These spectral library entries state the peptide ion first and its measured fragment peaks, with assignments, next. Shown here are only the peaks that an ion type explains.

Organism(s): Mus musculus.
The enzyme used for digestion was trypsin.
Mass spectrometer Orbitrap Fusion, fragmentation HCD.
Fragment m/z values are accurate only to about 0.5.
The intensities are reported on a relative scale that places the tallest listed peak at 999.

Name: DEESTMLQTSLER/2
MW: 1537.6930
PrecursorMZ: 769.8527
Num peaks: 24
157.1 301 y1-H2O
175.1 273 y1
217.0 757 a2
245.1 897 b2
346.1 120 a3
374.1 525 b3
443.1 210 b4-H2O
461.3 122 b4
504.2 358 y4
544.2 342 b5-H2O
605.3 606 y5
606.5 219 y5 13C
716.4 215 y6-NH3
733.3 915 y6
734.4 347 y6 13C
846.5 999 y7
847.5 543 y7 13C
977.6 729 y8
978.6 436 y8 13C
1078.6 635 y9
1079.5 399 y9 13C
1165.6 492 y10
1166.6 295 y10 13C
1294.6 128 y11
Estimated confidence: secure

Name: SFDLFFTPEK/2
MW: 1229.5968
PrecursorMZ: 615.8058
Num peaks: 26
120.2 77 Imm-F
129.2 41 y1-H2O
147.2 56 y1
207.2 999 a2
235.2 266 b2
350.2 536 b3
351.1 102 b3 13C
373.3 487 y3
374.3 90 y3 13C
435.2 46 a4
445.3 31 b4-H2O
463.2 61 b4
474.3 191 y4
475.3 59 y4 13C
582.3 24 a5
603.3 37 y5-H2O
610.4 35 b5
621.4 208 y5
622.3 77 y5 13C
768.4 368 y6
769.4 183 y6 13C
863.4 52 y7-H2O
881.5 178 y7
882.4 103 y7 13C
996.5 450 y8
997.5 304 y8 13C
Estimated confidence: secure

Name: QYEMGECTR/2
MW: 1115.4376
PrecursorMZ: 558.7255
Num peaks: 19
136.1 139 Imm-Y
157.0 999 y1-H2O
175.1 114 y1
264.2 129 a2
274.1 83 b2-H2O
275.1 100 b2-NH3
379.1 92 y3
403.2 89 b3-H2O
404.2 123 b3-NH3 or y7-H2O²⁺
421.2 51 b3
549.9 614 p-H2O²⁺
565.2 343 y5
566.3 134 y5 13C
696.3 454 y6
697.3 155 y6 13C
807.4 74 y7-H2O
825.4 459 y7
826.3 122 y7 13C
988.5 56 y8
Estimated confidence: secure